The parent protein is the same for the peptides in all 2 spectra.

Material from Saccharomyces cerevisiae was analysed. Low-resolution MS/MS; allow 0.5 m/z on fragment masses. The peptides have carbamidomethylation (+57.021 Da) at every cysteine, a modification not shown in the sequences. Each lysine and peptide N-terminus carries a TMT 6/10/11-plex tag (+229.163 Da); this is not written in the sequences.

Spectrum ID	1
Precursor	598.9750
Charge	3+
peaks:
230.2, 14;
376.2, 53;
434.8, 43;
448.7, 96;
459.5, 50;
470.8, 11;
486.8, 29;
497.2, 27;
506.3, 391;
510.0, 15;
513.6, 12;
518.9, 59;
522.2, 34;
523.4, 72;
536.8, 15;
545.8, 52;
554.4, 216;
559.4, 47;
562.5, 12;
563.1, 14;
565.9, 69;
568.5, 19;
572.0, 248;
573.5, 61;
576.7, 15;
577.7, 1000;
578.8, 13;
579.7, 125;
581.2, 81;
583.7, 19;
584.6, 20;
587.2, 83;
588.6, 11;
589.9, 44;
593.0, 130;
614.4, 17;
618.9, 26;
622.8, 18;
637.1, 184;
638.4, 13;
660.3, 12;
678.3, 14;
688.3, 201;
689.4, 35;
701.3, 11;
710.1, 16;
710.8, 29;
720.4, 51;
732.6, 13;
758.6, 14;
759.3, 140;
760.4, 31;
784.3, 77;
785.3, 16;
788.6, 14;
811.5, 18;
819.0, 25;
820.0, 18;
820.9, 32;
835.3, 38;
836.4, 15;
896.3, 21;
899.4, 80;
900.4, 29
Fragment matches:
y1	376.2
b6(2+)	448.7
b7(2+)	506.3
y6(2+)	518.9
y2	523.4
y7(2+)	554.4
b3	559.4
b8(2+)	579.7
p-H2O(3+)	593.0
y8(2+)	618.9
b9(2+) or y3	637.1
b4	688.3
b4 iso1	689.4
b5	759.3
b5 iso1	760.4
y4	784.3
y4 iso1	785.3
b6	896.3
y5	899.4
y5 iso1	900.4
Matches:
* TVEEAHDFNM(+15.99)K (confidence 99%)

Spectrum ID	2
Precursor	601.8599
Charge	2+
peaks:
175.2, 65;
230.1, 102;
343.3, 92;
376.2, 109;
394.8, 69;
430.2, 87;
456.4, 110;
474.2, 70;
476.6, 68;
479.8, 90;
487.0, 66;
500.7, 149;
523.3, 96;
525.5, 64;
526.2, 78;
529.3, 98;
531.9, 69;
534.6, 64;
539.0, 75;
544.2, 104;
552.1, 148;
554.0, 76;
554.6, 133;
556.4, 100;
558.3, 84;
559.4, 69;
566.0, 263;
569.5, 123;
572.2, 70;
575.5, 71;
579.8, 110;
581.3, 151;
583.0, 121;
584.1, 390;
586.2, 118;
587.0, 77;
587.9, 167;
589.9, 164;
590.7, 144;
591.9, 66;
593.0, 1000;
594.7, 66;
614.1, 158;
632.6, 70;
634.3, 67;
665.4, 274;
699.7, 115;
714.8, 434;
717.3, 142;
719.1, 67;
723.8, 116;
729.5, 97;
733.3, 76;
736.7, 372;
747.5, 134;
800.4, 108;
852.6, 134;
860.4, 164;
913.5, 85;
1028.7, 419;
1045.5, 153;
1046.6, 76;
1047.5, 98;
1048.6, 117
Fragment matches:
y1	175.2
b1	343.3
b2	456.4
y4	474.2
b3	569.5
p-H2O(2+)	593.0
y5	634.3
b4	729.5
y6	747.5
b5	800.4
y7	860.4
b6	913.5
b7	1028.7
Matches:
* LLLCALDR (confidence 99%)

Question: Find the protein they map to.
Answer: DNA-directed RNA polymerase II subunit RPB2 (RPB2, P08518).

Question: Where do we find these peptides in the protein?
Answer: LLLCALDR (385-392), TVEEAHDFNMK (435-445).

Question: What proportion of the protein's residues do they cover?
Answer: They cover 19 of 1224 residues (2%).